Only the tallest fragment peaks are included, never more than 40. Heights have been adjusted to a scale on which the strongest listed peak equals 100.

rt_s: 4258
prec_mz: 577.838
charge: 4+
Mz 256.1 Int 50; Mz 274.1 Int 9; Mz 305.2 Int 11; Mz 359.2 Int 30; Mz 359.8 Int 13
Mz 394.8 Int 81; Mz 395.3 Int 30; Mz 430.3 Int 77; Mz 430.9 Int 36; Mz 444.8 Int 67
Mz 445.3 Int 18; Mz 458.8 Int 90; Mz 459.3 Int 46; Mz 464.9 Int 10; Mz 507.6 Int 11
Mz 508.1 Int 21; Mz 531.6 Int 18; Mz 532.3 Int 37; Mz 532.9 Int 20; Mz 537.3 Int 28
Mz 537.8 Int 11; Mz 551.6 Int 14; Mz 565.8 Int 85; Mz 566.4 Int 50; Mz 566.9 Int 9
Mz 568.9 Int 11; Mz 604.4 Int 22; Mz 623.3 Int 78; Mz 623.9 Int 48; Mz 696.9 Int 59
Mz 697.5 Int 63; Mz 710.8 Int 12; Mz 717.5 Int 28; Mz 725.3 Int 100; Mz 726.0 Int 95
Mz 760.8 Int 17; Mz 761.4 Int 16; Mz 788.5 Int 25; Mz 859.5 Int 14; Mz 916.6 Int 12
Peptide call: (tmtpro)-VTVIAAGFDGGQPPSK(tmtpro)R - firm, 99%
Chemical formula: C91[13C]14H172N24[15N]4O29
Taxon: Streptomyces formicae
Marked peaks:
m/z 444.8: y5^2
m/z 507.6: y12^3
m/z 532.3: b8^2
m/z 537.3: y7^2
m/z 565.8: y8^2
m/z 604.4: b3
m/z 623.3: y9^2
m/z 696.9: y10^2
m/z 710.8: b12^2
m/z 717.5: b4
m/z 725.3: y11^2
m/z 760.8: y12^2
m/z 788.5: b5
m/z 859.5: b6
m/z 916.6: b7

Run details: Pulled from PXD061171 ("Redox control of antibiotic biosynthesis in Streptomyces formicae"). The specimen is from Streptomyces formicae. Sample details: material: whole-cell biomass; medium: SFM agar; time: 5 days growth. The protease here was trypsin. Mass spectrometer: Orbitrap Eclipse. Fragmentation method: CID. Fragment m/z values are accurate only to about 0.5.